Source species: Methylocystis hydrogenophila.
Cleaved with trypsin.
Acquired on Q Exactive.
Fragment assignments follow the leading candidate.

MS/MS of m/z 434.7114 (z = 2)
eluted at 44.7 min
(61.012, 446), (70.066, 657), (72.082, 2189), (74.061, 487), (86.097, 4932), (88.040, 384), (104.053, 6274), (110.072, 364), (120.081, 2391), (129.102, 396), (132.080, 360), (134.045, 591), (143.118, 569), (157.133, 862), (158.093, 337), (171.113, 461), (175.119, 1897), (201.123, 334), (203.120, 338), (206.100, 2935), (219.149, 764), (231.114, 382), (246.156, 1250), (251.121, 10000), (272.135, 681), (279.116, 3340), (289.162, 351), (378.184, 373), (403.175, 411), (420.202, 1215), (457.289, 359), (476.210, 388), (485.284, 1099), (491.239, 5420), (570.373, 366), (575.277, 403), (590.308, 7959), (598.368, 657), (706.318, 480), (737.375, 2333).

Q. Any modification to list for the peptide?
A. No, nothing to report.

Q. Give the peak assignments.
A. 72.082 (imm(V)); 104.053 (imm(M)); 120.081 (imm(F)); 143.118 (int(VA-CO)); 158.093 (y1-NH3); 171.113 (int(VA)); 175.119 (y1); 251.121 (a2); 272.135 (y2-NH3); 279.116 (b2); 289.162 (y2); 378.184 (b3); 403.175 (y3-NH3); 420.202 (y3); 491.239 (y4); 590.308 (y5); 737.375 (y6)

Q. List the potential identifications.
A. MFVAMNR
How sure: 0.99

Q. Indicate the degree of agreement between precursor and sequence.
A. Compared with the calculated m/z (434.7120), the error amounts to -1.5 ppm.